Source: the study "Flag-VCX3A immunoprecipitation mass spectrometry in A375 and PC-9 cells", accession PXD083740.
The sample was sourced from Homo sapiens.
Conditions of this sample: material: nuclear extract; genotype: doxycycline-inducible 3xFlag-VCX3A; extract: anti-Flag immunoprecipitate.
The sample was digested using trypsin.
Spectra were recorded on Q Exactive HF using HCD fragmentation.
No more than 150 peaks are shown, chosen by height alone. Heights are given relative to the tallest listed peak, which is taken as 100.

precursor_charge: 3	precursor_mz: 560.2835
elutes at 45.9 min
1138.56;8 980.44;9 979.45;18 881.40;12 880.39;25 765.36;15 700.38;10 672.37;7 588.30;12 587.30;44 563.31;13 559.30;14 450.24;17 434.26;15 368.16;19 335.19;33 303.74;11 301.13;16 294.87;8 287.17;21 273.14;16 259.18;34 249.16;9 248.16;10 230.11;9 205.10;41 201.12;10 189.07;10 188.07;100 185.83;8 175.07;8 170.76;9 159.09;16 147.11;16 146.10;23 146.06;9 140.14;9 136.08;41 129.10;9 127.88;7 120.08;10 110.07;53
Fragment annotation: immonium H at 110.07; immonium F at 120.08; y1-H2O at 129.10; immonium Y at 136.08; y1 at 147.11; y3-H2O 2+ at 159.09; y2 at 248.16; a2 at 259.18; internal YH-CO at 273.14; b2 at 287.17; internal YH at 301.13; y3 at 335.19; y4 at 434.26; b3 at 450.24; a4 at 559.30; y5 at 563.31; b4 at 587.30; b4 M+1 at 588.30; b5 at 700.38; y7 at 765.36; y8 at 880.39; y8 M+1 at 881.40; y9 at 979.45
Interpretation: [Delta:H(2)C(2)]-LFYHIVDSDEVSTK, fairly high
Mods: an acetaldehyde adduct on the N-terminus | Monoisotopic mass: 1677.8250 Da | Share of listed intensity explained: 60% | Bond coverage: 11 of 13 | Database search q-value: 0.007 | Observed mass: 1677.829 Da